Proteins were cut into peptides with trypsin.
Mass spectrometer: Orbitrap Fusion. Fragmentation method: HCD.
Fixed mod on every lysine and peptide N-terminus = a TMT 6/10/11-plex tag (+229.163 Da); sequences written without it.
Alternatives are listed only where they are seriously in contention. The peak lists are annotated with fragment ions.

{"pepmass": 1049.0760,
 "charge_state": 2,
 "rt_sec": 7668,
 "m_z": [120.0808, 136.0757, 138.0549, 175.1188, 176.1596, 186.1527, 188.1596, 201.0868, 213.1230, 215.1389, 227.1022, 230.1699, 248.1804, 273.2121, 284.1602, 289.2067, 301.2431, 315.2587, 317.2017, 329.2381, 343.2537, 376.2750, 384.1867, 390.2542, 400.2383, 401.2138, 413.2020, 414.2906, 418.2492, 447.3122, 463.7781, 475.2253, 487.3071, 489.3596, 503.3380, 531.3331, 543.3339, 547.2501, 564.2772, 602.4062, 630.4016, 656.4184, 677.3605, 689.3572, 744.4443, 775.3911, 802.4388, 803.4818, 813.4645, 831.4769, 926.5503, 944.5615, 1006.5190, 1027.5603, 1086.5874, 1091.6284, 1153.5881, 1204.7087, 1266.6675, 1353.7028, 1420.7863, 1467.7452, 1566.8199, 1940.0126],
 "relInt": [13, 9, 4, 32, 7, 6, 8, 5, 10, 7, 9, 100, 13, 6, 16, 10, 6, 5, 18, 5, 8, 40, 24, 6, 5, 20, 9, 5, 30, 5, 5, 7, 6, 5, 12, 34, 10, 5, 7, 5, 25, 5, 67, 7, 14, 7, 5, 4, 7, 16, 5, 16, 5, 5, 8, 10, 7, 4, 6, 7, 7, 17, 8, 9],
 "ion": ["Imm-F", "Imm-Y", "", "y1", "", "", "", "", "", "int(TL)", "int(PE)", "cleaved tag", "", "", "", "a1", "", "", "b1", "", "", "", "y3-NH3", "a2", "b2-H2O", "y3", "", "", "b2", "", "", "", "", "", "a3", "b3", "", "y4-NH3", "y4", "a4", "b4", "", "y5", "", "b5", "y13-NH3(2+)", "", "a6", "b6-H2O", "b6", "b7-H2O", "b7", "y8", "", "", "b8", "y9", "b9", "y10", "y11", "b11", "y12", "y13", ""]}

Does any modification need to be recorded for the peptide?
No, nothing to report.

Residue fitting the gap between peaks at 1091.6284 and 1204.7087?
For a gap of 113.0803, the match is leucine or isoleucine (L/I), with residue mass 113.0841.

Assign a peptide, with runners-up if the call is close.
STLVNSLFLTDLYPER (near certain, 99%)

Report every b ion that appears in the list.
b1, b2, b3, b4, b5, b6, b7, b8, b9 and b11.

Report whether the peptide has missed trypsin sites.
No, none.